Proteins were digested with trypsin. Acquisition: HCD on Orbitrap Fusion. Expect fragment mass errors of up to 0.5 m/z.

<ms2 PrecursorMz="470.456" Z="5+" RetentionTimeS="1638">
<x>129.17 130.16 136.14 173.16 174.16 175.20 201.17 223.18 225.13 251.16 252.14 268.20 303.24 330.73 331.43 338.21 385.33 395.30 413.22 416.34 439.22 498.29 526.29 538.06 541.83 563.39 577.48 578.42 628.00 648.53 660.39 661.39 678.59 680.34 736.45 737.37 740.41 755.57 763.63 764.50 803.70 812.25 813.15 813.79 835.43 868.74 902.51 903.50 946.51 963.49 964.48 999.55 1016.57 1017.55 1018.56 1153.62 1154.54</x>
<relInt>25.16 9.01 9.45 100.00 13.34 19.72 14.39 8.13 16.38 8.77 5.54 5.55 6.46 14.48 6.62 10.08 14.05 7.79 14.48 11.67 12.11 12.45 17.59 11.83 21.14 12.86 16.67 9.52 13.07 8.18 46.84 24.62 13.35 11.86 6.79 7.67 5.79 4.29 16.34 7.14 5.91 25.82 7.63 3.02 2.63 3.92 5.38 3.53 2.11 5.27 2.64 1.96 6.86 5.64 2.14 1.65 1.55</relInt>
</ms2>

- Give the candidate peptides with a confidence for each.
  SLSTSHLPGLTTHNNKPFIQR (very high, 99%)

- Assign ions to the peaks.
  a2 (173.16), y1 (175.20), b2 (201.17), y2 (303.24), y5++ (330.73), y3 (416.34), y14+++ (541.83), y4 (563.39), y9++ (577.48), y10++ (628.00), y5 (660.39), y5 M+1 (661.39), y11++ (678.59), y13++ (763.63), y14++ (812.25), y15++ (868.74), y7 (902.51), y7 M+1 (903.50), y8 (1016.57), y8 M+1 (1017.55), y9 (1153.62)

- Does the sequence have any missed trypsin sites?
  None were missed.

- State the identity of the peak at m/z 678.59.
  That peak, m/z 678.59, is y11++: the last 11 residues (TTHNNKPFIQR), charge 2+.